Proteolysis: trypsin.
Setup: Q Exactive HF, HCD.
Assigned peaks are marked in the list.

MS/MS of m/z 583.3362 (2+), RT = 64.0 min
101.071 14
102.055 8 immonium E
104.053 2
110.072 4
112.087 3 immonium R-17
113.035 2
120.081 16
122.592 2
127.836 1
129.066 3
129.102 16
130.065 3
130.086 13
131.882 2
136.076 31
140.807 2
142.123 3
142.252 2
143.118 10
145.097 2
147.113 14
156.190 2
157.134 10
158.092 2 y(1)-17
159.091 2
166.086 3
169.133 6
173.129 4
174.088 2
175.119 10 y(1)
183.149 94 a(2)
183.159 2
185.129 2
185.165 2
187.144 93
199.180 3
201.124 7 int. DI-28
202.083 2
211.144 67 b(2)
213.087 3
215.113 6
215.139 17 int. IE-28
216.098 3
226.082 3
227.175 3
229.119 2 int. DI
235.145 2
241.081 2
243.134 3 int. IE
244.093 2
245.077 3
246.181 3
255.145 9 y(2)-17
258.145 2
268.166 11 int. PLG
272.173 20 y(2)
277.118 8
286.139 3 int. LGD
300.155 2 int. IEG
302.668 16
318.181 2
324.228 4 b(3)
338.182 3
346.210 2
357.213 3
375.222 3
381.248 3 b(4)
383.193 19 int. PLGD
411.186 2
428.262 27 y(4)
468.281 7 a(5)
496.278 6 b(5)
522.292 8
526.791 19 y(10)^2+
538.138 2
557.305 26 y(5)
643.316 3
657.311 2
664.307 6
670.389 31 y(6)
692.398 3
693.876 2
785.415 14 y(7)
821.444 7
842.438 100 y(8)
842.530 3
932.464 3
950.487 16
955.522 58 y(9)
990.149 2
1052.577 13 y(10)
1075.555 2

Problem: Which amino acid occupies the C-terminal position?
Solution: Arginine, i.e. R.

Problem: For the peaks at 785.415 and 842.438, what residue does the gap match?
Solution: Here the gap is 57.023, a match for glycine (G) with its residue mass of 57.021.

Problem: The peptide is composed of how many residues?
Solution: It has 11 residues.

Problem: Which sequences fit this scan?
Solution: LPLGDIEGVPR (confident, 99%)

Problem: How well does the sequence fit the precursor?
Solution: Theoretical m/z = 583.3324, thus error = +6.5 ppm.

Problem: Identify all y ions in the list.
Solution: y1, y2, y4, y5, y6, y7, y8, y9 and y10.